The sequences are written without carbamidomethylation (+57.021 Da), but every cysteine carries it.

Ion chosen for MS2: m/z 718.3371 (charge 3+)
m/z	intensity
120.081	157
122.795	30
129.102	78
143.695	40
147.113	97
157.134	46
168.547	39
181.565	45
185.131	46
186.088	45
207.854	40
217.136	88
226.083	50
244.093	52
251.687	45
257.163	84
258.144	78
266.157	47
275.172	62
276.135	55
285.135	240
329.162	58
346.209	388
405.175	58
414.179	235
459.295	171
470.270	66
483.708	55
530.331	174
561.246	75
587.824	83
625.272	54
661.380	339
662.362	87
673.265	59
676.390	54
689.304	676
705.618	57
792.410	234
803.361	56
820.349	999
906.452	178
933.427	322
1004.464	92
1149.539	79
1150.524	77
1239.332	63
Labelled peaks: 820.349 b6 | 689.304 b5 | 346.209 y3 | 661.380 y6 | 933.427 b7 | 285.135 b2 | 414.179 b3 | 792.410 y7 | 906.452 y8 | 530.331 y5 | 459.295 y4 | 120.081 immonium F | 147.113 y1 | 1004.464 b8 | 257.163 y2-H2O | 1149.539 y10 | 258.144 y2-NH3 | 129.102 y1-H2O | 561.246 b4 | 275.172 y2 | 405.175 int(EFQ) | 276.135 int(FQ) | 244.093 int(NE) | 226.083 int(NE-H2O) | 185.131 int(LA) | 157.134 int(LA-CO) | 186.088 int(AN)
Call: FHEFQMLANENMMALAQK (99%)
Modifications: none; Formula: C94H145N25O27S3; Error: -0.4 ppm; Protein's organism: Trichoplusia ni; Measured neutral mass: 2151.989 Da

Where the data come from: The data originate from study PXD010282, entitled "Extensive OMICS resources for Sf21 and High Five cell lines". Species listed for the study: Spodoptera frugiperda and Trichoplusia ni. Recorded for this sample: strain: High Five; material: cells; extract: tryptic peptides, high pH reversed-phase prefractionated; method: MaxQuant Andromeda peak list, HCD FTMS. Enzymatic digestion was performed using trypsin. Multiply charged fragments may be listed at their singly charged m/z, since the data were charge-deconvoluted.